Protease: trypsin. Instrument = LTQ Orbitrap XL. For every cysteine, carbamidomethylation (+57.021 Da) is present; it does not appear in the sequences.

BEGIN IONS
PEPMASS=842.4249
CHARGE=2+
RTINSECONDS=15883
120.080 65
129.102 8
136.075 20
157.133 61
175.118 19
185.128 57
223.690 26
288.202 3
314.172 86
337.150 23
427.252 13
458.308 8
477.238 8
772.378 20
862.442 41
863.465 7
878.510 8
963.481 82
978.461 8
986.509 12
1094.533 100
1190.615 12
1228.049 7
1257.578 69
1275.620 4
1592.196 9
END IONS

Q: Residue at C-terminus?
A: That is arginine (R).

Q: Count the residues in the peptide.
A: Residues: 15.

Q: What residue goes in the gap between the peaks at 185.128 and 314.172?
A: A residue mass of 129.043, that of glutamate (E), matches the observed gap of 129.044.

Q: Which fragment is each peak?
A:
| m/z | ion |
|---|---|
| 136.08 | imm Y |
| 157.13 | a2 |
| 175.12 | y1 |
| 185.13 | b2 |
| 288.20 | y2 |
| 314.17 | b3 |
| 427.25 | b4 |
| 458.31 | y4 |
| 862.44 | y8 |
| 963.48 | y9 |
| 1094.53 | y10 |
| 1257.58 | y11 |

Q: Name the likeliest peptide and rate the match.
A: AIELYMTSMADAVIR
Probability correct: 0.99

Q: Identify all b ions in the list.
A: b2, b3 and b4.

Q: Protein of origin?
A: Small ribosomal subunit protein uS2 (rpsB, Q88MI0), residues 209 to 223.

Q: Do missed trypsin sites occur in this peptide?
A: None.